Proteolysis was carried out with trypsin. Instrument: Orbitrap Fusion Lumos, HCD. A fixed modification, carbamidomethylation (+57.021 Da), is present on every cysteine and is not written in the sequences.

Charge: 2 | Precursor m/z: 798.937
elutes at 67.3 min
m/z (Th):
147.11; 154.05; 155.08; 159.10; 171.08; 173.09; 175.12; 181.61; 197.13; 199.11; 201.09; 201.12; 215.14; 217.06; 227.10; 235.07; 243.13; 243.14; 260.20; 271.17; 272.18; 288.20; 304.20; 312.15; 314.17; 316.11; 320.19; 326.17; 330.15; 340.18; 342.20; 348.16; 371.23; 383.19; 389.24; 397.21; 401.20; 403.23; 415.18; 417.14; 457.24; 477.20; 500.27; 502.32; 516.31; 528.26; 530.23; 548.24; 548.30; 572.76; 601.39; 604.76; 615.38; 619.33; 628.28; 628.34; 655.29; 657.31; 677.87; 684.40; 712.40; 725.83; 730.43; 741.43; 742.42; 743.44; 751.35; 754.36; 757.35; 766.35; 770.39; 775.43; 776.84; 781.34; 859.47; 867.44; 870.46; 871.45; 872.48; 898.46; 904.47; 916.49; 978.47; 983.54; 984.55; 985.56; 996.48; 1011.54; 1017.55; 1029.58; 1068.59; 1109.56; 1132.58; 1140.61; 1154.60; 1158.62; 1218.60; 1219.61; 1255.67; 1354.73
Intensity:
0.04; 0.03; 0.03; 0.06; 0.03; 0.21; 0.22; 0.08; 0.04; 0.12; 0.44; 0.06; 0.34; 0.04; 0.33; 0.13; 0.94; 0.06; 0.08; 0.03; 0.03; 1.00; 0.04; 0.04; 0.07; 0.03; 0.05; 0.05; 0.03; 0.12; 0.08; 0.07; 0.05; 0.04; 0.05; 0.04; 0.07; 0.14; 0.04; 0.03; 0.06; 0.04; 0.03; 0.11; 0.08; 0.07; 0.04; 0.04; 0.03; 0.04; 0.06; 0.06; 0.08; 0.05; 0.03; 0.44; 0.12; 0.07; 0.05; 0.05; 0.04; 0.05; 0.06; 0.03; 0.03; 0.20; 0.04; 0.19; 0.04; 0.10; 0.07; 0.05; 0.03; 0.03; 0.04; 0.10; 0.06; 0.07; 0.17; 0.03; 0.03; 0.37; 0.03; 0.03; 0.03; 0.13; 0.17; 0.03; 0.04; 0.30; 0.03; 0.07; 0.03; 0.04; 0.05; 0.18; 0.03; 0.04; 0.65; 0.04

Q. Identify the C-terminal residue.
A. Residue: lysine (K).

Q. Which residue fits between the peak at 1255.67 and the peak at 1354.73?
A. Difference 99.06, in line with valine (V) (residue mass 99.07).

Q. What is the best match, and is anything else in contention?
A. IEVPEIGEEVIEIK [high]

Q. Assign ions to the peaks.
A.
y(1) 147.11
y(2) 260.20
y(3) 389.24
y(4) 502.32
y(5) 601.39
y(6) 730.43
y(7) 859.47
y(8) 916.49
y(9) 1029.58
y(10) 1158.62
y(11) 1255.67
y(11)(2+) 628.34
y(12) 1354.73
y(12)(2+) 677.87
b(2) 243.13
b(3) 342.20
b(8) 867.44
b(9) 996.48
y(3)-18 371.23
y(10)-18 1140.61
y(11)-18(2+) 619.33
b(9)-18 978.47
a(2) 215.14
internal VP 197.13
internal PE-28 199.11
internal PE 227.10
internal GEE 316.11
internal EVP 326.17
internal PEI 340.18
internal PEIG 397.21
internal GEEV 415.18
internal PEIGEE 655.29

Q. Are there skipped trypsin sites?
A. There are none.

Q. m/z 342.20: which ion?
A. That's b(3) at m/z 342.20, in other words the first 3 residues (IEV), charge 1+.

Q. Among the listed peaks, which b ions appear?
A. b2, b3, b8 and b9.